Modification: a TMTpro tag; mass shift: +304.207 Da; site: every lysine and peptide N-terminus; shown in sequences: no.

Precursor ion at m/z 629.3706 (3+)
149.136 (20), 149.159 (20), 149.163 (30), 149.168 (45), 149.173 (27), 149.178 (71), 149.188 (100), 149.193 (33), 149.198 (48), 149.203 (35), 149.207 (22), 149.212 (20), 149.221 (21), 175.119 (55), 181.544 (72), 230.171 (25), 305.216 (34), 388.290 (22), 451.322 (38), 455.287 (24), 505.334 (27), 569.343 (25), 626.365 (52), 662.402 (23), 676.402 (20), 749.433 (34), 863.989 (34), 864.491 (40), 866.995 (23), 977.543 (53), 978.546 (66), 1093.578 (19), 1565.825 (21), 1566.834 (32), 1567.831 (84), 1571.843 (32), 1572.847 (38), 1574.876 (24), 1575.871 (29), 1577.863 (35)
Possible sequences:
  GKDVENVFTIR | high
Molecular formula: C72[13C]14H142N18[15N]4O24 | Theoretical neutral mass: 1885.0918 Da | Precursor mass error: -1.0 ppm | Explained intensity: 19% | Bond coverage: 4 of 10 | From protein: Apoptosis-inducing factor 3 (Aifm3, Q3TY86) | Protein's organism: Mus musculus | Precursor neutral mass: 1885.090 Da | Order not shown by the fragments: G1-D3, V4-E5, V7-I10
Peak labels:
| m/z | ion |
|---|---|
| 175.119 | y1 |
| 305.216 | intact tag |
| 455.287 | b3++ |
| 569.343 | b5++ |
| 626.365 | b6++ |
| 749.433 | y6 |
| 977.543 | y8 |

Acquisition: Sample source (organism): Mus musculus. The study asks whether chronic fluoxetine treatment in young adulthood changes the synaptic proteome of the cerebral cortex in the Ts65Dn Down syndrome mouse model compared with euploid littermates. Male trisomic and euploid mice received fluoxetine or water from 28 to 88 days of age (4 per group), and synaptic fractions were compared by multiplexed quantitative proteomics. The sample: strain: Ts65Dn x B6C3F1 offspring; material: cerebral cortex synaptic fraction; extract: Triton-insoluble synaptic fraction. Digestion of the proteins employed trypsin. The instrument used was Orbitrap Fusion.